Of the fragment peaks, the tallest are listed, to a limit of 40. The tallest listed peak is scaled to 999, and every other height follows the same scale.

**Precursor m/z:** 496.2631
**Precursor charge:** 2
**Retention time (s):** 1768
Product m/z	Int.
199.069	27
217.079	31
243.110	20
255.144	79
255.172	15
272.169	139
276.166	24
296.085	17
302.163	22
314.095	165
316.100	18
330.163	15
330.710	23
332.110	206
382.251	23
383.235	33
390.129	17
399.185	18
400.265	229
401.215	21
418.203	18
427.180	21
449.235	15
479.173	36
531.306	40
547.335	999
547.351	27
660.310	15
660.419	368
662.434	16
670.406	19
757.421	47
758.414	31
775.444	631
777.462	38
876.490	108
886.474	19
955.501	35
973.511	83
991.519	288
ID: DTDIFKPR, probability 99%
Formula: C44H70N12O14
Calculated monoisotopic mass: 990.5134 Da
Precursor mass error: -1.8 ppm
Intensity explained: 86%
Bond coverage: 6 of 7
Source protein: GT1-family glycosyltransferase (CCNA_03455, A0A0H3CEZ7)
Residues: 163-170
Observed mass: 990.512 Da
Ion assignments:
b2-H2O: 199.07
b2: 217.08
y2-NH3: 255.14
y2: 272.17
b3-H2O: 314.10
internal TDI: 330.16
y5^2: 330.71
b3: 332.11
y3-NH3: 383.24
y3: 400.27
b4-H2O: 427.18
y4: 547.34
y5: 660.42
y6-H2O: 757.42
y6-NH3: 758.41
y6: 775.44
y7: 876.49
precursor: 991.52

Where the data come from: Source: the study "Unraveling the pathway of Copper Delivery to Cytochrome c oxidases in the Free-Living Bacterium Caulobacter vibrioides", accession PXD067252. The sample derives from Caulobacter vibrioides NA1000. Conditions of this sample: strain: NA1000; material: whole cells. Digested with trypsin. The mass spectrometer was timsTOF Pro.